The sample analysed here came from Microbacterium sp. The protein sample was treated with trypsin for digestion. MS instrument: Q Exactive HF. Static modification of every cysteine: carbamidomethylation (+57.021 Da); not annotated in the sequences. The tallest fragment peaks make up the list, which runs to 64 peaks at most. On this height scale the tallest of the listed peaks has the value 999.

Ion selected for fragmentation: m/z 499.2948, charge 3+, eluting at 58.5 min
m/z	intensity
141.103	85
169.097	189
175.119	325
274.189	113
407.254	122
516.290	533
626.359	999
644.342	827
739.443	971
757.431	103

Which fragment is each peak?
626.359: b6 | 739.443: b7 | 644.342: y5 | 516.290: y4 | 175.119: y1 | 274.189: y2 | 757.431: y6

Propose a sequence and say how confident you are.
{"IRAVGELIQNQVR": "confident"}

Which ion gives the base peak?
m/z 626.359 is due to b6, that is, the first 6 residues (IRAVGE), charge 1+.

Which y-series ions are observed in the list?
y1, y2, y4, y5 and y6.